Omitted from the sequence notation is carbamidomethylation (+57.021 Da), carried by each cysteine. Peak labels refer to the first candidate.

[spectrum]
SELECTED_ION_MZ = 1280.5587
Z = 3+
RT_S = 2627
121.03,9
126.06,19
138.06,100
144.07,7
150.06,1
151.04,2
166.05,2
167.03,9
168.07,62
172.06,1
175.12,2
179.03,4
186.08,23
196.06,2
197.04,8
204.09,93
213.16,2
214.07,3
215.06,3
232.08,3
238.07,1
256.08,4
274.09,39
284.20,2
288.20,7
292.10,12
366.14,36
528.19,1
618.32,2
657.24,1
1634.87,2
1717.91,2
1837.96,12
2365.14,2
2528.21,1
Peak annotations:
175.12 y1
288.20 y2
618.32 y5
213.16 b2
284.20 b3
138.06 HexNAc fragment oxonium
144.07 HexNAc fragment oxonium
168.07 HexNAc-2H2O oxonium
186.08 HexNAc-H2O oxonium
204.09 HexNAc oxonium
274.09 NeuAc-H2O oxonium
292.10 NeuAc oxonium
366.14 HexHexNAc oxonium
528.19 Hex2HexNAc oxonium
657.24 HexHexNAcNeuAc oxonium
1634.87 Y0
1837.96 Y1
2365.14 Y4
Interpretation: VLAITYLN(+2204.77)ESQDLR
Estimated confidence: 90%
Alternative assignments: -
Calculated monoisotopic mass: 3838.6400 Da
Intensity explained: 85%
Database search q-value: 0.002
Order taken from the database: V1-L2, I4-E9, S10-D12

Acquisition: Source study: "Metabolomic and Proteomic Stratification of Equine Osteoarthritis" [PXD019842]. Material from Equus caballus was analysed. Sample conditions: material: synovial fluid; extract: native (no depletion). Proteins were subjected to digestion with trypsin. Analysis was carried out on Q Exactive.